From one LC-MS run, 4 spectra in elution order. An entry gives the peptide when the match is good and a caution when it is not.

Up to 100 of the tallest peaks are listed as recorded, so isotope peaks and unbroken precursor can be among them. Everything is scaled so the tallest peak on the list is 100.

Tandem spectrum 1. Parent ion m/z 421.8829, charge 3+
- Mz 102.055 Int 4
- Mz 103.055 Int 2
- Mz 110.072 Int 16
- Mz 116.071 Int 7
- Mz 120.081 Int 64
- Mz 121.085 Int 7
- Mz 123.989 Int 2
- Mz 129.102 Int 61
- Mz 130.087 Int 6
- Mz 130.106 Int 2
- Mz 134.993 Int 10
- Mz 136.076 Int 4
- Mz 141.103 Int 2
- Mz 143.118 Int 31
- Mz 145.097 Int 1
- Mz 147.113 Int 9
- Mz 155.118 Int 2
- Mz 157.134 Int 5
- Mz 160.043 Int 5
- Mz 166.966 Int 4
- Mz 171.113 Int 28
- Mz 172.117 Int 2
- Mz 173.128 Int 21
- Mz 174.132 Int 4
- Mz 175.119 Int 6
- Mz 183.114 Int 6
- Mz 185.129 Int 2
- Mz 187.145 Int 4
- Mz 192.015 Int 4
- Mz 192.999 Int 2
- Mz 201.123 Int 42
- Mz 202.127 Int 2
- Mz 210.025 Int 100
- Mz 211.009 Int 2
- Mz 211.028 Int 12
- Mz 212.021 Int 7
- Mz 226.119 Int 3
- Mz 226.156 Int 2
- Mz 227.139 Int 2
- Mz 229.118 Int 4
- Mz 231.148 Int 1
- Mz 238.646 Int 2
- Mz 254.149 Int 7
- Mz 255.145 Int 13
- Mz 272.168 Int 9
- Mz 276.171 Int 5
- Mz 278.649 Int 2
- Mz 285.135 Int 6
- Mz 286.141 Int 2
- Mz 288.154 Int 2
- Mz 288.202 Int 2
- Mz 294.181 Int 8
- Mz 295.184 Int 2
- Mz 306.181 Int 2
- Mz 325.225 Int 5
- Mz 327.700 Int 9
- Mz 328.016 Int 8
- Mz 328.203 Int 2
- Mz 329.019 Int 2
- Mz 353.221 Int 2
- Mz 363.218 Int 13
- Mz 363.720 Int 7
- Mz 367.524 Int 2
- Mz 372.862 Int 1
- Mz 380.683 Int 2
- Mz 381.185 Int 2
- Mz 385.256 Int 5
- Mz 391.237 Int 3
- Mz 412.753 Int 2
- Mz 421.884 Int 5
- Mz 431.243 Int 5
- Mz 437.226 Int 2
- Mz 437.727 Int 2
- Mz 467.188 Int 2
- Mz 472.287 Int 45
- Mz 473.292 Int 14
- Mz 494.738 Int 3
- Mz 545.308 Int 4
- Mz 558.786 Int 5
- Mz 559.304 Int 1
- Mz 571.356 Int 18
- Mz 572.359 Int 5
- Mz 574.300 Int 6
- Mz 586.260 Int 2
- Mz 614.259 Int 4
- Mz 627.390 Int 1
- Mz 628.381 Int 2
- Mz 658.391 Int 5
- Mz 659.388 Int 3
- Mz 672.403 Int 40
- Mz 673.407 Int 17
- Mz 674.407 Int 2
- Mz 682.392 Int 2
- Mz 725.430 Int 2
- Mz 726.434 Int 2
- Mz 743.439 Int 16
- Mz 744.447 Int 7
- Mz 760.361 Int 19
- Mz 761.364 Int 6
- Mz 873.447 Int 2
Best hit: FKDLGEE[Methyl]HFK (0.70)
Measured neutral mass: 1262.627 Da
Annotation: 102.055 immonium E, 110.072 immonium H, 120.081 immonium F, 121.085 immonium F M+1, 129.102 y1-H2O, 130.087 y1-NH3, 130.106 y1-H2O M+1, 147.113 y1, 276.171 b2, 278.649 y4-H2O++, 294.181 y2, 295.184 y2 M+1, 372.862 y9+++, 380.683 y6++, 381.185 y6++ M+1, 421.884 precursor+++, 431.243 y3, 437.226 y7++, 437.727 y7++ M+1, 494.738 y8++, 558.786 y9++, 574.300 y4, 760.361 y6, 761.364 y6 M+1, 873.447 y7

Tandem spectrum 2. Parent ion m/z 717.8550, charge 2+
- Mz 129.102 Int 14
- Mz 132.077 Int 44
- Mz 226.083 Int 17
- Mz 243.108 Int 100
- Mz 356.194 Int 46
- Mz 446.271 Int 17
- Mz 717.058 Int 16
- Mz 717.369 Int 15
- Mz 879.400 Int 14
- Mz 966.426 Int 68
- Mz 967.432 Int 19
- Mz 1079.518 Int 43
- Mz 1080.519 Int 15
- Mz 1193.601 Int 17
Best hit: NQLLSC[Carbamidomethyl]SADGTVR[Methyl] (0.30); else NQLLSC[Carbamidomethyl]SAD[Methyl]GTVR (0.10)
The site of the modification is ambiguous.
Measured neutral mass: 1433.695 Da
Annotation under the best match: 226.083 b2-NH3, 243.108 b2, 356.194 b3, 446.271 y4, 879.400 y8, 966.426 y9, 967.432 y9 M+1, 1079.518 y10, 1080.519 y10 M+1

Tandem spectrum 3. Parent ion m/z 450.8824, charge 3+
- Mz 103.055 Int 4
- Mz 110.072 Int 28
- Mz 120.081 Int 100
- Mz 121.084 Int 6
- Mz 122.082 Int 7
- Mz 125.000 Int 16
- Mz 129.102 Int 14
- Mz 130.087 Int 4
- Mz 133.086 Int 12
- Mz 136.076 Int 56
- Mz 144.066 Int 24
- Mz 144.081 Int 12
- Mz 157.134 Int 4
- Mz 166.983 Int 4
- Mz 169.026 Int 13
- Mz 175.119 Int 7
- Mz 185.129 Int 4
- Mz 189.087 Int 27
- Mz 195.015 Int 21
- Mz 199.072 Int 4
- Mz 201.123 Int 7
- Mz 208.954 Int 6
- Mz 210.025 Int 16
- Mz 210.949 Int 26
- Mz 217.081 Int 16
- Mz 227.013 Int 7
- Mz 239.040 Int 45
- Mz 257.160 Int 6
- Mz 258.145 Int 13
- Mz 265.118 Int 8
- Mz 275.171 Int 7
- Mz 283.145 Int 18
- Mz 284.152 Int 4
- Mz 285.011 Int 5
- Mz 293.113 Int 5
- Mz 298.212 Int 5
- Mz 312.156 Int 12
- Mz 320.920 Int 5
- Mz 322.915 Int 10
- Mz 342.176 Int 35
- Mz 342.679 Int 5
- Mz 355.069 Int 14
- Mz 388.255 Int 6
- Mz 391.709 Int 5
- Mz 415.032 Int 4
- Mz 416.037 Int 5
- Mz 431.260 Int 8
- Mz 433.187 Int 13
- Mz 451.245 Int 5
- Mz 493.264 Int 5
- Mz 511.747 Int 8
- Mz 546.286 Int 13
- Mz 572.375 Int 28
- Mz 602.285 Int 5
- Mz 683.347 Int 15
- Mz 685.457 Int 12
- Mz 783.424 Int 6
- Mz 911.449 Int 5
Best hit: FYEEVHDLE[Methyl]R (0.85)
Calculated mass: 1349.6252 Da
Precursor mass error: +0.1 ppm
Explained intensity: 40%
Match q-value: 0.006
Measured neutral mass: 1349.625 Da
Annotation: 110.072 immonium H, 120.081 immonium F, 121.084 immonium F M+1, 136.076 immonium Y, 175.119 y1, 283.145 a2, 342.176 y5++, 342.679 y5++ M+1, 391.709 y6++, 431.260 y3, 511.747 y8-H2O++, 546.286 y4, 602.285 y9++, 683.347 y5, 911.449 y7

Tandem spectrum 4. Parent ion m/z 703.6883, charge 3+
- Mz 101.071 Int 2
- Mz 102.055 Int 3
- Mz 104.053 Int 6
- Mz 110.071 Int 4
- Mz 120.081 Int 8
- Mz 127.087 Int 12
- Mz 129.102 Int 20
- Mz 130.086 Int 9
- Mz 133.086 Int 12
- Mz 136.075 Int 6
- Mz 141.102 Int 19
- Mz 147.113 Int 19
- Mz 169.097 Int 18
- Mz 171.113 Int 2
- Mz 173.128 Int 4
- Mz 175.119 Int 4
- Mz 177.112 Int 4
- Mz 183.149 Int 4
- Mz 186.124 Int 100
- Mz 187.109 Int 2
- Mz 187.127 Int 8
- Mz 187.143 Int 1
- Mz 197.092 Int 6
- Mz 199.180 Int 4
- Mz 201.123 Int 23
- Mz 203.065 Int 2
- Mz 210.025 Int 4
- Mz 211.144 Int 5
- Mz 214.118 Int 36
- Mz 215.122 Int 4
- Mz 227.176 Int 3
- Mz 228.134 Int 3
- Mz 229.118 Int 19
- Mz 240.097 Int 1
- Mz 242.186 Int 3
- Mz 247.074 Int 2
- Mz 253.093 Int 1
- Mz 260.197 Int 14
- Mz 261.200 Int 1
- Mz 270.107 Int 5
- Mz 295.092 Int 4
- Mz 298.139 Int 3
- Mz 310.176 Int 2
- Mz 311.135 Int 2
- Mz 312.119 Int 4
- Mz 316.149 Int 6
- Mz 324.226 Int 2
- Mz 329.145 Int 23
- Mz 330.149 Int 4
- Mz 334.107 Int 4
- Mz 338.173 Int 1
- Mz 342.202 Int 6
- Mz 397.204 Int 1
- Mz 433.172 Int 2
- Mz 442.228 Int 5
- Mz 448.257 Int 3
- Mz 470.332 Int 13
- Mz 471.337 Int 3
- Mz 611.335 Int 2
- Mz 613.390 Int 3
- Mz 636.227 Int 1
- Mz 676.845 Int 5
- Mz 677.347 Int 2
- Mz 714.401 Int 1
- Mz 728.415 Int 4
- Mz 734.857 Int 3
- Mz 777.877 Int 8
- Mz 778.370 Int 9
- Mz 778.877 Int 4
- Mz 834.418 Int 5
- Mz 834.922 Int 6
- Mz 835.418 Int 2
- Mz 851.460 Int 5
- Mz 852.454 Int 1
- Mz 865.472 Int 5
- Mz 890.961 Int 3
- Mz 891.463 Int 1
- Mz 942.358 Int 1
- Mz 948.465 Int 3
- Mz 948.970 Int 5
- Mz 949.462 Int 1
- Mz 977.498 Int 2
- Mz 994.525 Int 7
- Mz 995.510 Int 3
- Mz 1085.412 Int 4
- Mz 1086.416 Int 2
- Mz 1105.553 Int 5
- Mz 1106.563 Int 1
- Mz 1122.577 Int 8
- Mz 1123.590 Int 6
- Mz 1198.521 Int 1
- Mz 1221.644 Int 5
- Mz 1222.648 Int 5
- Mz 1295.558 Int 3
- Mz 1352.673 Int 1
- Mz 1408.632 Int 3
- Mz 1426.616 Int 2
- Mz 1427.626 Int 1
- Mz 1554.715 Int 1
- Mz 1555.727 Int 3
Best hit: NVDLLSDMVQEHDE[Methyl]PILK (0.40); else NVDLLSDMVQE[Methyl]HDEPILK (0.35); else NVDLLSDMVQEHD[Methyl]EPILK (0.15)
The site of the modification is ambiguous.
Measured neutral mass: 2108.043 Da
Annotation under the best match: 101.071 immonium Q, 102.055 immonium E, 104.053 immonium M, 110.071 immonium H, 129.102 y1-H2O, 130.086 y1-NH3, 147.113 y1, 173.128 int LS-CO, 183.149 int PI-CO, 186.124 a2, 187.127 a2 M+1, 187.143 y3++, 197.092 b2-NH3, 199.180 int LL-CO, 201.123 int LS, 203.065 int SD, 211.144 int PI, 214.118 b2, 215.122 b2 M+1, 227.176 int LL, 228.134 int VQ, 229.118 int DL, 242.186 y2-H2O, 247.074 int DM, 253.093 int HD, 260.197 y2, 261.200 y2 M+1, 298.139 int LSD-H2O, 311.135 b3-H2O, 312.119 b3-NH3, 316.149 int LSD, 324.226 int PIL, 329.145 b3, 330.149 b3 M+1, 334.107 int SDM, 342.202 int DLL, 433.172 int SDMV, 442.228 b4, 470.332 y4, 471.337 y4 M+1, 613.390 y5, 676.845 y11++, 677.347 y11++ M+1, 728.415 y6, 777.877 y13++, 834.418 y14++, 834.922 y14++ M+1, 835.418 y14++ M+2, 865.472 y7, 890.961 y15++, 891.463 y15++ M+1, 948.465 y16++, 948.970 y16++ M+1, 977.498 y8-NH3, 994.525 y8, 1105.553 y9-NH3, 1106.563 y9-NH3 M+1, 1122.577 y9, 1123.590 y9 M+1, 1221.644 y10, 1222.648 y10 M+1, 1352.673 y11

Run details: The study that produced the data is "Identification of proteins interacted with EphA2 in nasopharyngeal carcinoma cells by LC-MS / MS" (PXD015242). The sample under study is from Homo sapiens. Sample details: strain: 5-8F nasopharyngeal carcinoma cell line; material: cell lysate; health: nasopharyngeal carcinoma; extract: anti-EphA2 co-immunoprecipitate, SDS-PAGE in-gel tryptic digest. The peptides come from proteins digested with trypsin. Recorded with HCD fragmentation (instrument: Q Exactive).